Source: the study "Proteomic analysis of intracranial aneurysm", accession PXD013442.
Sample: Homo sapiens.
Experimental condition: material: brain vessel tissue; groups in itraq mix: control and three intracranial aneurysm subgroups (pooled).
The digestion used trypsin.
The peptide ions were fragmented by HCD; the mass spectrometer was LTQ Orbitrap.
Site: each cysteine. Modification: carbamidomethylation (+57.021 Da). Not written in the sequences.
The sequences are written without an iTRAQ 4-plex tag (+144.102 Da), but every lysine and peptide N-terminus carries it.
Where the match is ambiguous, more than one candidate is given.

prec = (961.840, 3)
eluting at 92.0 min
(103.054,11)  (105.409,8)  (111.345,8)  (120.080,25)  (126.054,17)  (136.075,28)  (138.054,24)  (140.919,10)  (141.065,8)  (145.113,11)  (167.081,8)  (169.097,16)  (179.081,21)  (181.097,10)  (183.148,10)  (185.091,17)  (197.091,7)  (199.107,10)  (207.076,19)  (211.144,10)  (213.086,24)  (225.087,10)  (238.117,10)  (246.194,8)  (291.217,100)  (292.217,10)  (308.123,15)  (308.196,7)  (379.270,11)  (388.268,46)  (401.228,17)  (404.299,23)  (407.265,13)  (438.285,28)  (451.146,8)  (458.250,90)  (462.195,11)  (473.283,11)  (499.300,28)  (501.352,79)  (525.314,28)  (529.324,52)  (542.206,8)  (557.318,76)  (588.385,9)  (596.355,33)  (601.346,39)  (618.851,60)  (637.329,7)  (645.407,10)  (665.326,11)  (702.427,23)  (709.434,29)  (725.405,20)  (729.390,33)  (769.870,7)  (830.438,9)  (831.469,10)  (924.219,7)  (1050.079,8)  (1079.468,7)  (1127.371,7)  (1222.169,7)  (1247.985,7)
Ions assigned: 291.217 y(1) +K, 404.299 y(2) +I, 501.352 y(3) +P, 588.385 y(4) +S, 645.407 y(5) +G, 702.427 y(6) +G, 831.469 y(7) +E, 401.228 b(4), 458.250 b(5) +G, 557.318 b(6) +V, 725.405 b(8) +PA, 529.324 a(6), 120.080 imm F, 136.075 imm Y
Top candidate: AGGAGVPAFYTPTGYGTLVQEGGSPIK (highly likely)
Intensity explained: 42% | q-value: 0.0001 | Source protein: Succinyl-CoA:3-ketoacid coenzyme A transferase 1, mitochondrial (OXCT1, P55809) | Position in protein: 147-173